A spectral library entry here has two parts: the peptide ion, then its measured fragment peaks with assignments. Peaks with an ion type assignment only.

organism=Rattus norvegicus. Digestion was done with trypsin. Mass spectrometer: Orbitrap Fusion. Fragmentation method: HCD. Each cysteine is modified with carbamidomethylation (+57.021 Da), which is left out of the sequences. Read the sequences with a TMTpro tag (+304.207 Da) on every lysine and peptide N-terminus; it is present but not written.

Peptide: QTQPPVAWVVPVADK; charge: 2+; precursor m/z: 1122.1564
159.092 7 imm W
169.134 5 internal-PV-CO
197.128 6 internal-PV
268.165 7 internal-PVA
294.181 15 internal-PPV
305.214 32 cleaved tag
357.192 5 internal-VAW
365.218 23 internal-PPVA
405.278 11 a(1)
433.273 44 b(1)
451.320 73 y(1)
454.245 4 internal-PVAW
506.326 6 a(2)
516.310 6 b(2)-H2O
534.321 35 b(2)
551.298 11 internal-PPVAW
553.313 4 internal-PVAWV
566.347 19 y(2)
634.384 25 a(3)
637.384 25 y(3)
644.368 14 b(3)-H2O
650.366 25 internal-PPVAWV
662.379 100 b(3)
759.431 5 b(4)
791.470 5 y(12)^2
791.970 9 y(12)^2 isotope
833.505 81 y(5)
932.573 19 y(6)
955.553 11 b(6)
1026.589 14 b(7)
1031.641 6 y(7)
1212.669 6 b(8)
1213.669 7 b(8) isotope
1311.739 7 b(9)
Probability: 99%

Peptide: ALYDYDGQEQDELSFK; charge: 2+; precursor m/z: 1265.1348
136.076 3 imm Y
258.108 3 internal-QE
305.214 32 cleaved tag
348.257 21 a(1)
373.136 5 internal-EQD
376.251 100 b(1)
394.123 3 internal-DYD
451.320 57 y(1)
461.340 7 a(2)
489.335 55 b(2)
598.388 38 y(2)
624.404 9 a(3)
652.399 29 b(3)
667.409 3 y(3)-H2O
685.420 63 y(3)
767.426 67 b(4)
798.504 24 y(4)
902.492 6 a(5)
909.535 5 y(5)-H2O
927.547 20 y(5)
930.488 15 b(5)
1042.573 10 y(6)
1045.515 43 b(6)
1102.536 5 b(7)
1170.632 5 y(7)
1202.600 6 a(8)
1230.595 13 b(8)
1256.630 3 precursor-NH3^2
1281.655 3 y(8)-H2O
1299.678 4 y(8)
1359.635 6 b(9)
1484.753 9 y(10)
1599.783 4 y(11)
1602.723 6 b(11)
1762.840 5 y(12)
Probability: 99%